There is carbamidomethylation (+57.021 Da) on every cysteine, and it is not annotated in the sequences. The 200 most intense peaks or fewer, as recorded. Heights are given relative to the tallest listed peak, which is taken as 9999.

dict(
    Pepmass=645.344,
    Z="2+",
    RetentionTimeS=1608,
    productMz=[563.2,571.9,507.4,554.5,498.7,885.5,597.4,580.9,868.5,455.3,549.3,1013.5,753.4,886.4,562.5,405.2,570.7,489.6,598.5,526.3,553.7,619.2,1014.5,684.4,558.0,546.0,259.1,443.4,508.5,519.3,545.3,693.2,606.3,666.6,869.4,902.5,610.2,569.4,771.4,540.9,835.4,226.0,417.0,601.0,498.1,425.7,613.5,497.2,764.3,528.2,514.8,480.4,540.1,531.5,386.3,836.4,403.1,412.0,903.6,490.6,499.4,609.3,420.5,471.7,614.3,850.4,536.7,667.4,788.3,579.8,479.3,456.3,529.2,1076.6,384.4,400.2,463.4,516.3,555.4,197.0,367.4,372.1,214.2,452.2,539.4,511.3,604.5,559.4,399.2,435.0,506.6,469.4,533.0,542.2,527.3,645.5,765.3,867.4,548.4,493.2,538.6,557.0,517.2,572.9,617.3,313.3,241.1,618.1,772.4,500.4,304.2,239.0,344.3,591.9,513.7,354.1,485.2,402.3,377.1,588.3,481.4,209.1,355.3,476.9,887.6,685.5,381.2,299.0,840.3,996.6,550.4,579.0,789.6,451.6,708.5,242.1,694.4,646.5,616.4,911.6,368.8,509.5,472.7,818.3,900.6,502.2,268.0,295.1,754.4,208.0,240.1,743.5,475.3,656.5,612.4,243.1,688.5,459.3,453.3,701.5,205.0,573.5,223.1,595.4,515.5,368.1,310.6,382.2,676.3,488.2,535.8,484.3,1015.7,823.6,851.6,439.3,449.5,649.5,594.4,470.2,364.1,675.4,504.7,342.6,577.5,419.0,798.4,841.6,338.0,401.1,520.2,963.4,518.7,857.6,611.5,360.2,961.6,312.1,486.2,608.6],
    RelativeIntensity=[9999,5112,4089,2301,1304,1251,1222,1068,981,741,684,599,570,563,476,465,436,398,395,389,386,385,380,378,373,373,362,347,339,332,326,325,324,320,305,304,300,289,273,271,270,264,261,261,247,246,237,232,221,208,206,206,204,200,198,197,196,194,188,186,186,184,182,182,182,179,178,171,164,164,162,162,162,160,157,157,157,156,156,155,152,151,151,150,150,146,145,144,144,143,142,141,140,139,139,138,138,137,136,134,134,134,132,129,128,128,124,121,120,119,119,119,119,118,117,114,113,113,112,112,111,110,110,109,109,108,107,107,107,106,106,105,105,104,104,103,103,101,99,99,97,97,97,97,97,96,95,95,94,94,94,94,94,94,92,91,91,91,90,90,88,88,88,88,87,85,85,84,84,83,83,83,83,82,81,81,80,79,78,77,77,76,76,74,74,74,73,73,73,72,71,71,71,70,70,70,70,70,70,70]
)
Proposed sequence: GRLKAASSNKEE (0.99)
Modified residues: none | Calculated mass: 1288.6735 Da | Share of listed intensity explained: 37% | Cleavages seen: 8 of 11 | Source protein: Dihydrofolate reductase (dfr1, P36591) | Protein positions: 426-437 | Precursor neutral mass: 1288.673 Da
Peak annotations: b(11)++ (571.9); b(10)++ (507.4); b(10)-NH3++ or b(10)-H2O++ (498.7); b(9) (885.5); b(6) (597.4); b(9)-NH3 (868.5); b(4) (455.3); b(10) (1013.5); b(8)-H2O (753.4); b(9) isotope (886.4); y(3) (405.2); b(6) isotope (598.5); b(5) (526.3); b(10) isotope (1014.5); b(7) (684.4); y(2)-H2O (259.1); y(4) (519.3); y(6) (693.2); y(5) (606.3); b(9)-NH3 isotope (869.4); a(6) (569.4); b(8) (771.4); y(8) (835.4); y(7) (764.3); b(4) isotope (456.3); b(5) isotope (527.3); y(7) isotope (765.3); b(8) isotope (772.4); b(7) isotope (685.5); y(6) isotope (694.4); b(8)-H2O isotope (754.4); y(4) isotope (520.2)

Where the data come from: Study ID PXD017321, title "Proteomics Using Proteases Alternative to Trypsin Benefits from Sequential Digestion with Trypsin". Taxon: Schizosaccharomyces pombe OY26. Sample details: strain: oy26; material: whole cell lysate; extract: in-gel digest with GluC. Digestion was done with Glu-C. Fragmentation by CID; spectra measured on LTQ Orbitrap Elite. Fragment masses are of low resolution, good to about 0.5 m/z.